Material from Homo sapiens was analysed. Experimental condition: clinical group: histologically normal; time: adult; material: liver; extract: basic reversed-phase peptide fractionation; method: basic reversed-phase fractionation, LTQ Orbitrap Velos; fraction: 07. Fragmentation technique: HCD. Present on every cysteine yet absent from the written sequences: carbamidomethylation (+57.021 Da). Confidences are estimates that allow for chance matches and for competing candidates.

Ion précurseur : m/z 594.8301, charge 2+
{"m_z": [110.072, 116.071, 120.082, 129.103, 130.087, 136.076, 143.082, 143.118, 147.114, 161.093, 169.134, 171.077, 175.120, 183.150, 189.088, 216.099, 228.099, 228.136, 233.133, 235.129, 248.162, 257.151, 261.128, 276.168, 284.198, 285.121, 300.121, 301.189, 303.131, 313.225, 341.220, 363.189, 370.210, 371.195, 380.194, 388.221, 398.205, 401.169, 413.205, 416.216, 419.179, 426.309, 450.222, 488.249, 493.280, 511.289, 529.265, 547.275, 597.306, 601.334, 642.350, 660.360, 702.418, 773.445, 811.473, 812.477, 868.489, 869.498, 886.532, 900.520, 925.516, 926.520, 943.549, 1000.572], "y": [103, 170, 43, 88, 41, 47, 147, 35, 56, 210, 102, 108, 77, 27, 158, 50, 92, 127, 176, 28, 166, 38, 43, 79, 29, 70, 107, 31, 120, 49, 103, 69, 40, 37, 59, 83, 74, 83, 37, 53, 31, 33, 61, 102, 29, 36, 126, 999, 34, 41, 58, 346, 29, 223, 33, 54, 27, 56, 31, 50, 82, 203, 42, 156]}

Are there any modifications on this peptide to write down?
No, there is none to report.

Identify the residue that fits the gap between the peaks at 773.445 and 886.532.
Gap: 113.087 | Match: leucine or isoleucine (L/I) | Residue mass: 113.084

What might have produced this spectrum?
STGGLLLPSDTK 99%

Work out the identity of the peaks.
129.103	y1-H2O
130.087	y1-NH3
147.114	y1
161.093	a2
171.077	b2-H2O
189.088	b2
216.099	internal TGG
228.099	b3-H2O
228.136	internal GGL
248.162	y2
284.198	internal GLL
285.121	b4-H2O
300.121	internal PSD
303.131	b4
341.220	internal GGLL
363.189	y3
388.221	a5
398.205	b5-H2O
401.169	internal PSDT
413.205	internal LPSD
416.216	b5
450.222	y4
511.289	b6-H2O
529.265	y5-H2O
547.275	y5
642.350	y6-H2O
660.360	y6
773.445	y7
869.498	y8-NH3
886.532	y8
926.520	y9-NH3
943.549	y9
1000.572	y10

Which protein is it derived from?
X-ray repair cross-complementing protein 6 (XRCC6, P12956), residues 306 to 317.

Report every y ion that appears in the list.
y1, y2, y3, y4, y5, y6, y7, y8, y9 and y10.

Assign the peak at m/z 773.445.
The ion y7 gives the peak at m/z 773.445; it corresponds to the last 7 residues (LLPSDTK), charge 1+.

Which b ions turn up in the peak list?
b2, b4 and b5.